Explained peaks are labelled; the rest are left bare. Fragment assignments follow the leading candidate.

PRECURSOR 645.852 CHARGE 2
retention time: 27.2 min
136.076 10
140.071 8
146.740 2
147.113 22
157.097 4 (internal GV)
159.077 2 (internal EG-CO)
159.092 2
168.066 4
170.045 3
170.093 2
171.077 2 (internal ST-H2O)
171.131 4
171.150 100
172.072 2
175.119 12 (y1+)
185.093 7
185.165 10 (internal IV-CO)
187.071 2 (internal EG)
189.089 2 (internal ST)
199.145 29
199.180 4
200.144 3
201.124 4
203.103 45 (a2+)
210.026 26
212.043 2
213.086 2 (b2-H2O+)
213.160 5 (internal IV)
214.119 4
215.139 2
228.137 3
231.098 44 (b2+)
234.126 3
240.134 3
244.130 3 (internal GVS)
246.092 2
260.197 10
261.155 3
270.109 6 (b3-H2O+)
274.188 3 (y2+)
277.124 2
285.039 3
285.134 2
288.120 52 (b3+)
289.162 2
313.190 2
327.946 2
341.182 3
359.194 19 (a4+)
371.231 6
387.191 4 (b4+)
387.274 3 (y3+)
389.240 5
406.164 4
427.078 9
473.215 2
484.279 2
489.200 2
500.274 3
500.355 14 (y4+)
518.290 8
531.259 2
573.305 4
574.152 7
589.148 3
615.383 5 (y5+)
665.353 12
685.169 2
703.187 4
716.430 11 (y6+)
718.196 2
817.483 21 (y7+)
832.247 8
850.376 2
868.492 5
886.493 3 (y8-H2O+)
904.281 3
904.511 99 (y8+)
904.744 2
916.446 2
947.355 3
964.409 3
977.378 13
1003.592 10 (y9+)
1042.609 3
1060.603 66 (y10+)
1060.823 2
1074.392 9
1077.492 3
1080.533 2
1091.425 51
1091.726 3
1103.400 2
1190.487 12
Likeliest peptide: TEGVSTTDLIVR
Certainty: 99%
Mods: none
Theoretical neutral mass: 1289.6827 Da
Cleavages seen: 10 of 11
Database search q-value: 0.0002
Neutral mass: 1289.689 Da

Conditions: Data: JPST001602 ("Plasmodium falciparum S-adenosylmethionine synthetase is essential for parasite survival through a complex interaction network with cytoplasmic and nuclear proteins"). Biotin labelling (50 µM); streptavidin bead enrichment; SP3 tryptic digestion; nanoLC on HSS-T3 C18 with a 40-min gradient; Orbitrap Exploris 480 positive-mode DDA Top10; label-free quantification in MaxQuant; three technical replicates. Recorded for this sample: organism: Plasmodium falciparum; strain: NF54; extract: streptavidin pull-down of biotinylated proteins; method: nanoLC-MS/MS Orbitrap Exploris 480 DDA positive mode. Proteins were proteolysed with trypsin. Spectra were acquired by HCD fragmentation.